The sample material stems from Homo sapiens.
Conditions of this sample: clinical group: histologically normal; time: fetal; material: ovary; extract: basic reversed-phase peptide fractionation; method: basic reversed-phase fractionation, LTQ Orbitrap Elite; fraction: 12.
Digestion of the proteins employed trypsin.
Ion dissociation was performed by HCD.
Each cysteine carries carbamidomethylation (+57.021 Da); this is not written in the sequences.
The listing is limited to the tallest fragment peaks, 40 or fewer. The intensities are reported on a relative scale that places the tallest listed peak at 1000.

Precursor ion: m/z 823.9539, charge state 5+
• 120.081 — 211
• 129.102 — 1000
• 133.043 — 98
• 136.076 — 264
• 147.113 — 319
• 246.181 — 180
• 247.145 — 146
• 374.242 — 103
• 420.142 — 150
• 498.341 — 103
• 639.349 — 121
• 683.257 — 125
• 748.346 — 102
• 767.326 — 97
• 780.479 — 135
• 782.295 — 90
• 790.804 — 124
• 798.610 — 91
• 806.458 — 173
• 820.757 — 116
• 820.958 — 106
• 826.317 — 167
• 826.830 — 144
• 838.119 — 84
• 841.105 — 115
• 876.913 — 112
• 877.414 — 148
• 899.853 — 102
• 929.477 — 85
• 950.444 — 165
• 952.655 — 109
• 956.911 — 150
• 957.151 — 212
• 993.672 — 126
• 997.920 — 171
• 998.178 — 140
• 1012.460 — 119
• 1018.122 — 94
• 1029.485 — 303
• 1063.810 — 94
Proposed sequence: KYSDASDCHGEDSQAFCEKFSGQLNSHGCFYQQVK isolated at M+1 - 0.90
PTMs: only the fixed ones | Elemental formula: C174H252N50O61S3 | Theoretical neutral mass: 4113.7316 Da | Backbone bonds with an ion: 11 of 34 | Neutral mass: 4114.733 Da (M+1 peak)
Peak identities:
120.08: imm(F)
129.10: y1-H2O
133.04: imm(C(cam))
136.08: imm(Y)
147.11: y1
246.18: y2
374.24: y3
683.26: b12²⁺
767.33: b7
782.30: b14-NH3²⁺
790.80: b14²⁺
826.32: b15²⁺
876.91: y15²⁺
877.41: y15²⁺ M+1
899.85: b16²⁺
950.44: y16²⁺
1012.46: y8-NH3
1029.49: y8